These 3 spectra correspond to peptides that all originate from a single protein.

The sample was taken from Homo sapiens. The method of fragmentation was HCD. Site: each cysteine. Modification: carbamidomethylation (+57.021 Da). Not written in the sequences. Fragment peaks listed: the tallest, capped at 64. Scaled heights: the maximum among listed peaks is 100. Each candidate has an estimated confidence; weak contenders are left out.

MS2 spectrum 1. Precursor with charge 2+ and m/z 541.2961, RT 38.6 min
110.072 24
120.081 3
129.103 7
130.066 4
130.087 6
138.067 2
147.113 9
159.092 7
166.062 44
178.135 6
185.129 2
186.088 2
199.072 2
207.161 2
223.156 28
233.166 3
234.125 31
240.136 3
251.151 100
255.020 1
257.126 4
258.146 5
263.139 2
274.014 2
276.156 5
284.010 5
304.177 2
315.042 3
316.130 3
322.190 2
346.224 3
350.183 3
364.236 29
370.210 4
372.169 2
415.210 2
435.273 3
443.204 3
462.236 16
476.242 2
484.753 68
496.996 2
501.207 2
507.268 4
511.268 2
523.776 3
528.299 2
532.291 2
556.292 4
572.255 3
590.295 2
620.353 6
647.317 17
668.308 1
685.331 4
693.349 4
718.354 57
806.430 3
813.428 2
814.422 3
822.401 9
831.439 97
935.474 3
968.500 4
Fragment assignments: y_1+ +K = 147.113 | y_2+ +E = 276.156 | y_3+ +W = 462.236 | y_4+ +Q = 590.295 | y_5+ +G = 647.317 | y_6+ +A = 718.354 | y_7+ +L = 831.439 | y_8+ +H = 968.500 | y_8++ = 484.753 | b_2+ +IH = 251.151 | b_3+ +L = 364.236 | b_4+ +A = 435.273 | b_6+ +GQ = 620.353 | b_7+ +W = 806.430 | b_8+ +E = 935.474 | y_1-H2O+ = 129.103 | y_1-NH3+ = 130.087 | y_2-H2O+ = 258.146 | y_7-H2O+ = 813.428 | y_8-NH3++ = 476.242 | b_3-H2O+ = 346.224 | a_2+ = 223.156 | precursor-H2O++ = 532.291 | int(LA) = 185.129 | int(GQ) = 186.088 | int(AGQ) = 257.126 | int(WE) = 316.130 | int(HLA) = 322.190 | int(LAGQ) = 370.210 | int(GQW) = 372.169 | int(AGQW) = 443.204 | int(GQWE) = 501.207 | imm(H) = 110.072 | imm(W) = 159.092
Plausible peptides: {"IHLAGQWEK": "99%"}

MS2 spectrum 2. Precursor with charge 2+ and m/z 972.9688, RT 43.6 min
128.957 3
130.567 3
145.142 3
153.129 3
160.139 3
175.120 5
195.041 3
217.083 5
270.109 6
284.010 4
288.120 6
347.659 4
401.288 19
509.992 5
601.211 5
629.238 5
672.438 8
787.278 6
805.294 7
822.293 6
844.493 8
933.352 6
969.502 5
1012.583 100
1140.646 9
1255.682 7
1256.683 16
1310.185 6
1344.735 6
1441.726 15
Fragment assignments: y_1+ +R = 175.120 | y_3+ +LL = 401.288 | y_6+ +SAI = 672.438 | y_8+ +GD = 844.493 | y_10+ +PA = 1012.583 | y_11+ +Q = 1140.646 | y_12+ +D = 1255.682 | y_14+ +DA = 1441.726 | b_2+ +TD = 217.083 | b_3+ +A = 288.120 | b_8+ = 805.294 | b_9+ +Q = 933.352 | b_3-H2O+ = 270.109 | b_6-H2O+ = 601.211 | b_8-H2O+ = 787.278
Plausible peptides: {"TDASEDADQPAGDSAILLR": "99%"}

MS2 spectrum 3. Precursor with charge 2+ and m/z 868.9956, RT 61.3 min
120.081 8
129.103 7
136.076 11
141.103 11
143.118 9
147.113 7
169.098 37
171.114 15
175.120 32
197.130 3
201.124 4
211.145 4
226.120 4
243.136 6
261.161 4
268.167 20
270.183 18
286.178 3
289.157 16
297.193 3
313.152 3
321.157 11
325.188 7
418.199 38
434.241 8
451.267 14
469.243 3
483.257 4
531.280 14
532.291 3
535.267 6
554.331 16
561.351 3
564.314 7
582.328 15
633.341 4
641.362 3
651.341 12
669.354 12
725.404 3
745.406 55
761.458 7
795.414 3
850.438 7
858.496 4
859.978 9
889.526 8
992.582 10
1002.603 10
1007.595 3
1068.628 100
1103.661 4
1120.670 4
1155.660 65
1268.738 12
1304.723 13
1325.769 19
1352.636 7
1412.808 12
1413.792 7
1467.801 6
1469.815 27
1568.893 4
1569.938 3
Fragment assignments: y_1+ +R = 175.120 | y_5+ = 535.267 | y_7+ +PL = 745.406 | y_8+ +L = 858.496 | y_10+ +PL = 1068.628 | y_11+ +S = 1155.660 | y_12+ +L = 1268.738 | y_13+ +G = 1325.769 | y_14+ +S = 1412.808 | y_15+ +G = 1469.815 | y_16+ +V = 1568.893 | b_2+ +PA = 169.098 | b_3+ +V = 268.167 | b_4+ +G = 325.188 | b_6+ +SG = 469.243 | b_7+ +L = 582.328 | b_8+ +S = 669.354 | b_11+ +PLL = 992.582 | b_7-H2O+ = 564.314 | a_2+ = 141.103 | a_4+ = 297.193 | a_7+ = 554.331 | a_8+ = 641.362 | int(AV-CO) = 143.118 | int(AV) = 171.114 | int(LS) = 201.124 | int(PL) = 211.145
Plausible peptides: {"PAVGSGLSPLLPLAMSAR": "99%"}

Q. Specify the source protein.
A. Coiled-coil domain-containing protein 22 (CCDC22, O60826).

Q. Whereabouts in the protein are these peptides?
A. PAVGSGLSPLLPLAMSAR (47-64), TDASEDADQPAGDSAILLR (110-128), IHLAGQWEK (415-423).

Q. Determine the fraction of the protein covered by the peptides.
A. The coverage comes to 46 of 627 residues, or 7%.